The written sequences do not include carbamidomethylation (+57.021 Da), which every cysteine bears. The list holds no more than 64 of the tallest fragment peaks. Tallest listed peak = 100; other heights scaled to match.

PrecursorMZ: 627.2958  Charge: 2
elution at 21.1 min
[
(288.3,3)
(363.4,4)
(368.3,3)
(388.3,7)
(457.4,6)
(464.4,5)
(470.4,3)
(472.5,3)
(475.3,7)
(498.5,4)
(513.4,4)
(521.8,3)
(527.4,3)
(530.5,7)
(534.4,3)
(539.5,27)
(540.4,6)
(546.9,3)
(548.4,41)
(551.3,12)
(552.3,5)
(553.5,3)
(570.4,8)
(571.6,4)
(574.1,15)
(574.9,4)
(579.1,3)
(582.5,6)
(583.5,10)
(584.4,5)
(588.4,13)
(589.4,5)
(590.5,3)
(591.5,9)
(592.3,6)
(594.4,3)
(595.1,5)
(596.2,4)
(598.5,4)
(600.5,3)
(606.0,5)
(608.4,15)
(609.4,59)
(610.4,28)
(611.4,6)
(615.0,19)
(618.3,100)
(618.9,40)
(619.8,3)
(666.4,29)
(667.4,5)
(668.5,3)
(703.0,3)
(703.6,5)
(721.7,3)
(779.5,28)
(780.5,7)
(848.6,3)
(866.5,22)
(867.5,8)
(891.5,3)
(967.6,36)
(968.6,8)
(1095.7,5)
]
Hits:
* SAQTSLDSTSEK - 99%
PTMs: none; Mass error: -1.0 ppm; Matched intensity: 56%; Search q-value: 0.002; Organism: Mus musculus; Precursor neutral mass: 1252.577 Da; Order taken from the database: S1-A2, S10-K12
Assigned peaks:
363.4,y3
388.3,b4
457.4,b5-H2O
464.4,y4
475.3,b5
534.4,y5-NH3
539.5,y10-H2O^2+
548.4,y10^2+
551.3,y5
552.3,y5 M+1
570.4,b6-H2O
571.6,b6-H2O M+1
588.4,b6
589.4,b6 M+1
618.3,precursor-H2O^2+
666.4,y6
667.4,y6 M+1
779.5,y7
780.5,y7 M+1
848.6,y8-H2O
866.5,y8
867.5,y8 M+1
891.5,b9
967.6,y9
968.6,y9 M+1
1095.7,y10

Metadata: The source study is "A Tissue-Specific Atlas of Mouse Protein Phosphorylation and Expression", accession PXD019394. The sample analysed here came from Mus musculus. Recorded for this sample: run type: fraction series; material: brain; extract: whole proteome, in-gel tryptic digest; fraction: 3. Enzyme: trypsin. Run on LTQ Orbitrap, fragmented with CID. The fragment scans are low resolution (about ±0.5 m/z).